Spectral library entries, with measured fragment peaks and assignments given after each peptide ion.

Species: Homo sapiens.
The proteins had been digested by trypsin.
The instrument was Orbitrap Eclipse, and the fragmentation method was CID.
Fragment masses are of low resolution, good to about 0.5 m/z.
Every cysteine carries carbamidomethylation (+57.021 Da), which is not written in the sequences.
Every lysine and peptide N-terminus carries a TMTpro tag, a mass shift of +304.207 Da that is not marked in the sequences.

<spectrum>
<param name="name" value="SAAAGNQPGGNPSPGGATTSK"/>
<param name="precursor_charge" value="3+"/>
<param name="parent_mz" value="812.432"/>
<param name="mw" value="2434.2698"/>
<data>
  <pt MZ="288.2" y="0.052"/>
  <pt MZ="326.1" y="0.082"/>
  <pt MZ="451.3" y="0.155" ann="y1"/>
  <pt MZ="452.5" y="0.055"/>
  <pt MZ="511.9" y="0.247" ann="y8^2"/>
  <pt MZ="522.4" y="0.094"/>
  <pt MZ="534.2" y="0.054" ann="b3"/>
  <pt MZ="538.3" y="0.157" ann="y2"/>
  <pt MZ="594.9" y="0.107" ann="y10-H2O^2"/>
  <pt MZ="603.9" y="0.649" ann="y10^2"/>
  <pt MZ="605.2" y="0.113" ann="b4"/>
  <pt MZ="606.5" y="0.056" ann="b11-H2O^2"/>
  <pt MZ="615.2" y="0.118" ann="b11^2"/>
  <pt MZ="615.9" y="0.056"/>
  <pt MZ="639.4" y="0.086" ann="y3"/>
  <pt MZ="660.9" y="0.101" ann="y11^2"/>
  <pt MZ="685.4" y="0.083"/>
  <pt MZ="698.6" y="0.105" ann="b13-H2O^2"/>
  <pt MZ="707.4" y="0.098" ann="b13^2"/>
  <pt MZ="714.5" y="0.085"/>
  <pt MZ="723.5" y="0.082" ann="y4-NH3"/>
  <pt MZ="724.4" y="0.058"/>
  <pt MZ="740.4" y="0.152" ann="y4"/>
  <pt MZ="748.5" y="0.328"/>
  <pt MZ="754.6" y="0.133"/>
  <pt MZ="757.6" y="0.141"/>
  <pt MZ="758.4" y="0.081"/>
  <pt MZ="763.3" y="1.000"/>
  <pt MZ="763.9" y="0.406"/>
  <pt MZ="766.5" y="0.938" ann="y14^2"/>
  <pt MZ="767.4" y="0.094"/>
  <pt MZ="772.2" y="0.072"/>
  <pt MZ="776.5" y="0.150" ann="b6"/>
  <pt MZ="777.4" y="0.061" ann="b6 isotope"/>
  <pt MZ="778.6" y="0.051"/>
  <pt MZ="780.1" y="0.788"/>
  <pt MZ="780.9" y="0.155"/>
  <pt MZ="784.5" y="0.083" ann="b15^2"/>
  <pt MZ="794.4" y="0.320" ann="y5-NH3"/>
  <pt MZ="795.3" y="0.157" ann="y5-NH3 isotope"/>
  <pt MZ="800.7" y="0.133"/>
  <pt MZ="803.5" y="0.059"/>
  <pt MZ="830.6" y="0.056" ann="y15^2"/>
  <pt MZ="845.4" y="0.199"/>
  <pt MZ="848.5" y="0.072" ann="b17^2"/>
  <pt MZ="904.4" y="0.783" ann="b7"/>
  <pt MZ="905.4" y="0.186" ann="b7 isotope"/>
  <pt MZ="916.1" y="0.063" ann="y17^2"/>
  <pt MZ="940.6" y="0.148" ann="b19-H2O^2"/>
  <pt MZ="944.4" y="0.055"/>
  <pt MZ="1022.5" y="0.254" ann="y8"/>
  <pt MZ="1023.5" y="0.083" ann="y8 isotope"/>
  <pt MZ="1115.4" y="0.063" ann="b10"/>
  <pt MZ="1206.6" y="0.228" ann="y10"/>
  <pt MZ="1207.5" y="0.072" ann="y10 isotope"/>
  <pt MZ="1229.5" y="0.344" ann="b11"/>
  <pt MZ="1230.5" y="0.146" ann="b11 isotope"/>
  <pt MZ="1263.5" y="0.054"/>
  <pt MZ="1413.6" y="0.100" ann="b13"/>
  <pt MZ="1414.6" y="0.052" ann="b13 isotope"/>
  <pt MZ="1466.6" y="0.052"/>
  <pt MZ="1467.6" y="0.056"/>
  <pt MZ="1468.6" y="0.059"/>
  <pt MZ="1469.6" y="0.063"/>
</data>
</spectrum>
P(correct): 99%

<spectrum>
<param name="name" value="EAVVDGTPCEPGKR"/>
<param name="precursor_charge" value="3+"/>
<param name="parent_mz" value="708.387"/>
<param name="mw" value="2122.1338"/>
<data>
  <pt MZ="381.3" y="0.149" ann="y4^2"/>
  <pt MZ="406.2" y="0.134" ann="a1"/>
  <pt MZ="420.2" y="0.104"/>
  <pt MZ="451.3" y="0.312"/>
  <pt MZ="468.3" y="0.136"/>
  <pt MZ="508.3" y="0.241"/>
  <pt MZ="535.2" y="0.120"/>
  <pt MZ="566.3" y="0.110"/>
  <pt MZ="574.4" y="0.266" ann="y7^2"/>
  <pt MZ="575.3" y="0.127"/>
  <pt MZ="576.3" y="0.380" ann="a3"/>
  <pt MZ="602.4" y="0.112"/>
  <pt MZ="604.3" y="0.162" ann="b3"/>
  <pt MZ="634.5" y="0.110"/>
  <pt MZ="644.3" y="0.165"/>
  <pt MZ="645.3" y="0.251"/>
  <pt MZ="650.8" y="0.103"/>
  <pt MZ="653.5" y="0.984" ann="y9^2"/>
  <pt MZ="654.5" y="0.110"/>
  <pt MZ="655.5" y="0.132"/>
  <pt MZ="659.6" y="0.270"/>
  <pt MZ="664.4" y="0.110" ann="y3"/>
  <pt MZ="673.5" y="0.255"/>
  <pt MZ="675.6" y="0.230"/>
  <pt MZ="676.5" y="0.509"/>
  <pt MZ="677.3" y="0.174"/>
  <pt MZ="678.5" y="0.095"/>
  <pt MZ="680.3" y="0.193"/>
  <pt MZ="681.4" y="0.157"/>
  <pt MZ="686.4" y="0.165"/>
  <pt MZ="688.0" y="0.103"/>
  <pt MZ="690.4" y="0.581"/>
  <pt MZ="691.4" y="1.000"/>
  <pt MZ="692.4" y="0.176"/>
  <pt MZ="693.6" y="0.219"/>
  <pt MZ="694.4" y="0.113"/>
  <pt MZ="699.5" y="0.417"/>
  <pt MZ="725.3" y="0.100"/>
  <pt MZ="760.5" y="0.113" ann="y11^2"/>
  <pt MZ="782.3" y="0.103"/>
  <pt MZ="818.4" y="0.476" ann="b5"/>
  <pt MZ="819.4" y="0.161" ann="b5 isotope"/>
  <pt MZ="845.6" y="0.206" ann="y13^2"/>
  <pt MZ="881.4" y="0.121"/>
  <pt MZ="947.4" y="0.102"/>
  <pt MZ="965.4" y="0.099"/>
  <pt MZ="974.7" y="0.110"/>
  <pt MZ="975.5" y="0.123" ann="b13^2"/>
  <pt MZ="976.4" y="0.159" ann="b7"/>
  <pt MZ="981.8" y="0.386"/>
  <pt MZ="982.7" y="0.450"/>
  <pt MZ="983.6" y="0.647"/>
  <pt MZ="984.6" y="0.973"/>
  <pt MZ="985.4" y="0.394"/>
  <pt MZ="996.5" y="0.102"/>
  <pt MZ="1254.5" y="0.124"/>
  <pt MZ="1255.6" y="0.220"/>
  <pt MZ="1256.6" y="0.179"/>
  <pt MZ="1257.5" y="0.151"/>
  <pt MZ="1258.5" y="0.263"/>
  <pt MZ="1259.5" y="0.291"/>
  <pt MZ="1260.6" y="0.337"/>
  <pt MZ="1261.6" y="0.288"/>
  <pt MZ="1262.5" y="0.139"/>
</data>
</spectrum>
P(correct): 95%